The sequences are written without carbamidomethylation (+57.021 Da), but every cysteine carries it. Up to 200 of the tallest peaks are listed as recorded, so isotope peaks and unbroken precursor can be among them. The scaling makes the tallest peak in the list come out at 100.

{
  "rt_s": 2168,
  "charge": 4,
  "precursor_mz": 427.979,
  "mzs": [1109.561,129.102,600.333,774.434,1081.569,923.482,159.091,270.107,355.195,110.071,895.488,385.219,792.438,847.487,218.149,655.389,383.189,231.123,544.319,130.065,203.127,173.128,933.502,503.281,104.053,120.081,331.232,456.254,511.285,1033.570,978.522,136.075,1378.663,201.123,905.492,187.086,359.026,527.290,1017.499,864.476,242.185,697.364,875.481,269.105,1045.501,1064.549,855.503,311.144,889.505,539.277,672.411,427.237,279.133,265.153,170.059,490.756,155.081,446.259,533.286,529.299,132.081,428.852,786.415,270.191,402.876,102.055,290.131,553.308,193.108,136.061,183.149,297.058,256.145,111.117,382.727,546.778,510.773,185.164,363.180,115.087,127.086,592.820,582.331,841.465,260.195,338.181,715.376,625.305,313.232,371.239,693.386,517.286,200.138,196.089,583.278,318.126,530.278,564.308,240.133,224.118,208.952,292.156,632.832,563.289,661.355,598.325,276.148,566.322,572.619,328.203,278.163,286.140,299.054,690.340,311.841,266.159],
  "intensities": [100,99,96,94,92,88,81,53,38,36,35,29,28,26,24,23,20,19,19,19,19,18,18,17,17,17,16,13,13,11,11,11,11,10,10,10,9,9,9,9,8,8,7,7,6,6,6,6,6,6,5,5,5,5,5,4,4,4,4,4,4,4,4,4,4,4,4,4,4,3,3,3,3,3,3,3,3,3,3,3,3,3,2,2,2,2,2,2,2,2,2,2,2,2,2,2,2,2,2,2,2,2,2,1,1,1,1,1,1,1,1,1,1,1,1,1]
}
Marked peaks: 218.149 y2 +KA, 331.232 y3 +I, 446.259 y4 +D, 503.281 y5 +G, 600.333 y6 +P, 786.415 y7 +W, 270.191 b2 +RL, 385.219 b3 +D, 456.254 b4 +A, 527.290 b5 +A, 655.389 b6 +K, 792.438 b7 +H, 923.482 b8 +M, 1109.561 b9 +W, 402.876 b10^3 +P, 1378.663 b12 +GD, 200.138 y2-18, 201.123 y2-17, 292.156 y6-17^2, 127.086 b2-17^2, 774.434 b7-18, 895.488 a8, 1081.569 a9, 155.081 internal-PG, 242.185 internal-IK, 266.159 internal-KH, 269.105 internal-HM, 270.107 internal-PGD, 286.140 internal-GDI, 290.131 internal-MW-28, 318.126 internal-MW, 383.189 internal-PGDI, 511.285 internal-PGDIK, 583.278 internal-KHMW, 104.053 imm. M, 110.071 imm. H, 159.091 imm. W
Proposed sequence: RLDAAKHMWPGDIKA (confidence 99%)
Formula: C76H121N23O20S; Theoretical neutral mass: 1707.8879 Da; Backbone bonds with an ion: 12 of 14; Measured neutral mass: 1707.887 Da; Residues the ladder does not order: R1-L2, K14-A15

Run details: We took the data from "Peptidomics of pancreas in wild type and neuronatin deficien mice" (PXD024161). The sample derives from Mus musculus. Sample conditions: material: pancreas; extract: peptides, guanidine HCl extraction and solid phase extraction, reduced and alkylated. Protease digestion: not performed. Which instrument? Q Exactive.